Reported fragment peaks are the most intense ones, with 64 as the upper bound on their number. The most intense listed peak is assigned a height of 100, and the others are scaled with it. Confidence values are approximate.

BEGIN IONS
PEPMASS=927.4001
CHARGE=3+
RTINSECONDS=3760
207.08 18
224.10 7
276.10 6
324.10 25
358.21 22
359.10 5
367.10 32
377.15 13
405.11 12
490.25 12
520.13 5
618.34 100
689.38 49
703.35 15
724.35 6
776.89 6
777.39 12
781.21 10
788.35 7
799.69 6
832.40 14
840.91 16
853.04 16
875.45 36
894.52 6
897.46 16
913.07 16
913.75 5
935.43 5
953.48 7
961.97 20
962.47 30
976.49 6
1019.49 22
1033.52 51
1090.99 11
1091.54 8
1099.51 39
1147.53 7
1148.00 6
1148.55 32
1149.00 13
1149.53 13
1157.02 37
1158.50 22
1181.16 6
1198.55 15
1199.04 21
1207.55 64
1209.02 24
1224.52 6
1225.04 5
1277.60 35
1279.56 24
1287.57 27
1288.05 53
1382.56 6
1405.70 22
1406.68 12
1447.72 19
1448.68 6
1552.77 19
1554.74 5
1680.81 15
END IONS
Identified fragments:
- 618.34: y5
- 689.38: y6
- 875.45: y7
- 976.49: y8
- 1033.52: y9
- 1148.55: y10
- 1277.60: y11
- 1405.70: y12
- 703.35: y12^2+
- 1552.77: y13
- 776.89: y13^2+
- 1680.81: y14
- 840.91: y14^2+
- 897.46: y15^2+
- 961.97: y16^2+
- 1019.49: y17^2+
- 1099.51: y18^2+
- 1157.02: y19^2+
- 1207.55: y20^2+
- 1287.57: y21^2+
- 207.08: b1
- 367.10: b2
- 832.40: y14-17^2+
- 1090.99: y18-17^2+
- 1148.00: y19-18^2+
- 1198.55: y20-18^2+
- 1199.04: y20-17^2+
- 405.11: int. C(cam)DE
- 520.13: int. DC(cam)DE
- 962.47: y16^2+ iso1
Putative peptide: (carb)-YC(cam)TDC(cam)DEIQFKEDGTWAPMRSK (99%)
Chemical formula: C117H174N32O41S3; Monoisotopic mass: 2779.1676 Da; Precursor mass error: +3.9 ppm; Cleavages seen: 17 of 21; Measured neutral mass: 2779.178 Da

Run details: Sample species: Homo sapiens. Sample conditions: strain: U2OS; treatment: hydroxyurea; time: 24 h; extract: His10-SUMO-2 conjugate purification (denaturing). Protein cleavage by trypsin. Ion dissociation was performed by HCD.